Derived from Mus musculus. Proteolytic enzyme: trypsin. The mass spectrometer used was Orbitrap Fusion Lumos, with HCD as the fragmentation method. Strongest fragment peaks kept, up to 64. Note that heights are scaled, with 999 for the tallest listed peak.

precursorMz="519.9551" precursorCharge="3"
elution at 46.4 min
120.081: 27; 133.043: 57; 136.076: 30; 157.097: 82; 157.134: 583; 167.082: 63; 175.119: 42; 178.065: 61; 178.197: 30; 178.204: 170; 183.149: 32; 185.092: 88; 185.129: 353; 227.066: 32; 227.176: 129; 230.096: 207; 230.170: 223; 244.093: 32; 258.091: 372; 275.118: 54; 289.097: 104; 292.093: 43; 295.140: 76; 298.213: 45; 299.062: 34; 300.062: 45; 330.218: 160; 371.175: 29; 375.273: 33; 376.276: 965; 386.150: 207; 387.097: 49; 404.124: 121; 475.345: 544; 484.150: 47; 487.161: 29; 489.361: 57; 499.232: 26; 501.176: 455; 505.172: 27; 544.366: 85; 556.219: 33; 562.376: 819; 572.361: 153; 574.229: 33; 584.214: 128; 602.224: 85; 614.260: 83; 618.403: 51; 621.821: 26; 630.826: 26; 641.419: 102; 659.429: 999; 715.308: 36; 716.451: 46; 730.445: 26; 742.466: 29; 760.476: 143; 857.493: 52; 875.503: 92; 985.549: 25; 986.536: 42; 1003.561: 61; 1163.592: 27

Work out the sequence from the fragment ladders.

The precursor appears at m/z 519.9551 with charge 3+; its neutral mass is 1556.843 Da.

Stepping through the y ions from the C-terminus, beginning from water plus a proton (19.018):
y1 376.276: +357.258 = K(+229.16)
y2 475.345: +99.069 = V
y3 562.376: +87.031 = S
y4 659.429: +97.053 = P
y5 760.476: +101.047 = T
y6 875.503: +115.027 = D
y7 1003.561: +128.058 = Q
y8 1163.592: +160.031 = C(+57.02)
What is left from the last y ion to MH+: 394.26 = an unread stretch

b series, read from the N-terminus, starting from a proton (1.007):
b2 185.129: +184.122 = a gap consistent with A + L/I
b3 298.213: +113.084 = L/I

b 298.213 plus y 1163.592 differs from the neutral mass plus two protons by 97.05 = P

From these steps alone: [184.122 Da]LPC[+57.0215]QDTPSVK[+229.1629]. I and L are not distinguished.

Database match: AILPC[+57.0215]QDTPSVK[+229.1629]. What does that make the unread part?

184.122: AI, 184.121 by calculation
Whole peptide: calculated 1556.844 Da, measured 1556.843.

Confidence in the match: very high, 99%
Identified fragments:
y4 659.429
y1 376.276
y3 562.376
a2 157.134
y2 475.345
internal-PC[+57.0215]QD 501.176
internal-PC[+57.0215] 258.091
b2 185.129
intact tag 230.170
internal-PC[+57.0215]Q 386.150
internal-PC[+57.0215]-CO 230.096
y4 2+ 330.218
y5 760.476
internal-IL 227.176
internal-C[+57.0215]QD 404.124
internal-C[+57.0215]Q 289.097
y4-H2O 641.419
y6 875.503
internal-PS 185.092
y3-H2O 544.366
internal-PC[+57.0215]QDT 602.224
internal-PS-CO 157.097
internal-PS-H2O 167.082
y7 1003.561
imm C(cam) 133.043
y6-H2O 857.493
b3 298.213
y7-NH3 986.536
internal-QD 244.093
y5-H2O 742.466
internal-LPC[+57.0215] 371.175
y8 1163.592
internal-C[+57.0215]QDT 505.172
internal-LPC[+57.0215]Q 499.232
y9 2+ 630.826
y9-H2O 2+ 621.821
y7-H2O 985.549